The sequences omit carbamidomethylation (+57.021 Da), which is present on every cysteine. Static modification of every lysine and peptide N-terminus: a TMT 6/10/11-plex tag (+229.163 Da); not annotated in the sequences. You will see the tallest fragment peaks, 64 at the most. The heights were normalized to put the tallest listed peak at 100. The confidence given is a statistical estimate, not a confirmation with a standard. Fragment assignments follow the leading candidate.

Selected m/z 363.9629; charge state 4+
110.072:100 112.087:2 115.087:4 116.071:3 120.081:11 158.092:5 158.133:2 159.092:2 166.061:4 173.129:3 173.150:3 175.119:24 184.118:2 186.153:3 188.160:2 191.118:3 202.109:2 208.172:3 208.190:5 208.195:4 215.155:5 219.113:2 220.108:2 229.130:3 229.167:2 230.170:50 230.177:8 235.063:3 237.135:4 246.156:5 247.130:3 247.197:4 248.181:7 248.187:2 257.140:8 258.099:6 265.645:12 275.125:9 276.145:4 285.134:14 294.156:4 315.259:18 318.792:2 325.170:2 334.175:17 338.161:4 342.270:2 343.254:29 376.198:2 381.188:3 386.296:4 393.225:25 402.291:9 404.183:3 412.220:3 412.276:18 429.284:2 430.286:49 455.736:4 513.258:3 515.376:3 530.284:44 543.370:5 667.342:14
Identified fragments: 175.119 y(1), 246.156 y(2), 393.225 y(3), 530.284 y(4), 265.645 y(4)++, 667.342 y(5), 334.175 y(5)++, 412.220 y(7)++, 455.736 y(8)++, 343.254 b(1), 430.286 b(2), 543.370 b(3), 158.092 y(1)-NH3, 229.130 y(2)-NH3, 376.198 y(3)-NH3, 513.258 y(4)-NH3, 412.276 b(2)-H2O, 315.259 a(1), 402.291 a(2), 515.376 a(3), 191.118 int(FA-CO), 219.113 int(FA), 237.135 int(VH), 247.130 int(HH-CO), 257.140 int(HF-CO), 275.125 int(HH), 285.134 int(HF), 294.156 int(GVH), 381.188 int(SGVH), 110.072 H immonium, 112.087 R-NH3 immonium, 120.081 F immonium, 230.170 whole tag
Interpretation: ISLSGVHHFAR 99%
Theoretical neutral mass: 1451.8200 Da
Error: +1.7 ppm
Intensity explained: 83%
Order not fixed by the main ion series: G5-V6

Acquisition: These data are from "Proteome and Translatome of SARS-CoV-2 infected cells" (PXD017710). Organism of origin: Homo sapiens. Recorded for this sample: run type: fraction series; material: cells; fraction: 8. Peptides were generated by digestion with trypsin. Fragmentation by HCD; spectra measured on Q Exactive HF.